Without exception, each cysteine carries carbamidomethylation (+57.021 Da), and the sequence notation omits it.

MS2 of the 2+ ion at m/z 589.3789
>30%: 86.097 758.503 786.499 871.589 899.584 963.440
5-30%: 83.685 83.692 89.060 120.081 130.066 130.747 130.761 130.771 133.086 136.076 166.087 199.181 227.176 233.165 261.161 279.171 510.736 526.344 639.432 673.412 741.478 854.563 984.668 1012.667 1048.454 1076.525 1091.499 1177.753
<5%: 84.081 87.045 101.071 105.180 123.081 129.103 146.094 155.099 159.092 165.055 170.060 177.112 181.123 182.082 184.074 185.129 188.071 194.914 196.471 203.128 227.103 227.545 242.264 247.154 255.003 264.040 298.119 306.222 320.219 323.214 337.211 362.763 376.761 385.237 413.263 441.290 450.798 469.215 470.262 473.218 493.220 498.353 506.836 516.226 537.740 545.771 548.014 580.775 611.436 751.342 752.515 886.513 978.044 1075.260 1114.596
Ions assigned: 166.09 [y1 +F], 279.17 [y2 +L], 413.26 [b3 +RKQ], 526.34 [b4 +I], 673.41 [b5 +F], 337.21 [b5++], 786.50 [b6 +I], 899.58 [b7 +L], 1012.67 [b8 +L], 506.84 [b8++], 261.16 [y2-H2O], 385.24 [b6-NH3++], 441.29 [b7-H2O++], 498.35 [a4], 758.50 [a6], 871.59 [a7], 984.67 [a8], 1177.75 [p], 84.08 [K-NH3 immonium], 86.10 [L/I immonium], 101.07 [Q immonium], 120.08 [F immonium]
Peptide call: RKQIFILLF
Confidence: 99%
Modified residues: none | Molecular formula: C59H96N14O11 | Mass error: +4.2 ppm | Cleavages seen: 6 of 8 | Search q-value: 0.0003 | Observed mass: 1176.743 Da | Residues the ladder does not order: R1-Q3

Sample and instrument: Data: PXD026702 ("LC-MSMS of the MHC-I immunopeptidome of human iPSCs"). Organism: Homo sapiens. The workflow contained no protease digestion step. What were the spectra measured on? Q Exactive HF.